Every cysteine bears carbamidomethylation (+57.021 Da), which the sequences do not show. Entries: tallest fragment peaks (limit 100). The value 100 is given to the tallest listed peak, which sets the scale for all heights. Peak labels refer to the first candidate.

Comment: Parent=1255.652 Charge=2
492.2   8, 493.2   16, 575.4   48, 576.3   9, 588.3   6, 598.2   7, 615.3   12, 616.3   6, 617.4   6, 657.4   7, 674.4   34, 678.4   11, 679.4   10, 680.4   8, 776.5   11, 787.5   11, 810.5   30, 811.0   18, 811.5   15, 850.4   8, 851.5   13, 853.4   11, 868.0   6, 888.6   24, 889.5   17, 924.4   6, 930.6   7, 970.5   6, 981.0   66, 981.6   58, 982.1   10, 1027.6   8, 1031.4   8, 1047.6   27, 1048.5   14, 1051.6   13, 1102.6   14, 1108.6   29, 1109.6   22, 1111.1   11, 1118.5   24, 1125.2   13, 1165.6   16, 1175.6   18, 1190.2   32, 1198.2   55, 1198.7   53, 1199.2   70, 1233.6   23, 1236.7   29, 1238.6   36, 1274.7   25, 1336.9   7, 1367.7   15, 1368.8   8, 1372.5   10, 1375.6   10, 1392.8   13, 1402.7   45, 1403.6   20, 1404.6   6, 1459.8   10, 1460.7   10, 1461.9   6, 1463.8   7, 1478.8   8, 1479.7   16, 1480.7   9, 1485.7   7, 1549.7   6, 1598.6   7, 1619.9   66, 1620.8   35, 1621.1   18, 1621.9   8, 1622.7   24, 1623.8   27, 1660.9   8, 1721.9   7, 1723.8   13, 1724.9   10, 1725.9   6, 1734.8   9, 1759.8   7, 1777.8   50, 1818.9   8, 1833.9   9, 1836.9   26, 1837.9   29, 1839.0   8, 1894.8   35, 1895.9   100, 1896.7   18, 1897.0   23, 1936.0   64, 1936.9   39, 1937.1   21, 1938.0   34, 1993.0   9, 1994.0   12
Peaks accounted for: 575.4 -> y6; 674.4 -> y7; 787.5 -> y8; 888.6 -> y9; 1051.6 -> y10; 1108.6 -> y11; 1236.7 -> y12; 1392.8 -> y14; 1463.8 -> y15; 1619.9 -> y16; 810.5 -> y16++; 1734.8 -> y17; 868.0 -> y17++; 924.4 -> y18++; 981.0 -> y19++; 1198.2 -> y23++; 776.5 -> b7; 1047.6 -> b9; 1118.5 -> b10; 1175.6 -> b11; 1274.7 -> b12; 1402.7 -> b13; 1459.8 -> b14; 1622.7 -> b15; 1723.8 -> b16; 1836.9 -> b17; 1936.0 -> b18; 1993.0 -> b19; 657.4 -> y7-NH3; 1818.9 -> b17-H2O; 576.3 -> y6 13C; 889.5 -> y9 13C; 1048.5 -> b9 13C; 1109.6 -> y11 13C; 1403.6 -> b13 13C; 1460.7 -> b14 13C; 1620.8 -> y16 13C; 1623.8 -> b15 13C; 1724.9 -> b16 13C; 1837.9 -> b17 13C; 1936.9 -> b18 13C; 1994.0 -> b19 13C
Candidate: DFATDLLDRAGVQGYTIVGNLSGK
Probability correct: 99%
Competing matches: nothing close
Mods: none; Calculated monoisotopic mass: 2509.2813 Da; Intensity explained: 50%; Cleavages seen: 16 of 23; From protein: Transcriptional regulator (BAE27_01555, A0A1E7YQX1); Position in protein: 22-45; Taxon: Acidithiobacillus caldus; Precursor neutral mass: 2509.289 Da; Stretches of unproven order: F2-D5, N20-K24

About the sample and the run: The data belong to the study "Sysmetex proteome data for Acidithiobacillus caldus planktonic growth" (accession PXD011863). Derived from Acidithiobacillus caldus. Part of a biomining project studying planktonic and mineral-attached (biofilm) cells of acidophilic bacteria during chalcopyrite bioleaching, alone or in combinations and inoculation orders. This dataset holds proteomes of planktonic Acidithiobacillus caldus cells. Conditions of this sample: material: planktonic cells. The proteins were cleaved with trypsin. Spectra were acquired on LTQ Orbitrap Elite. Fragment masses are of low resolution, good to about 0.5 m/z.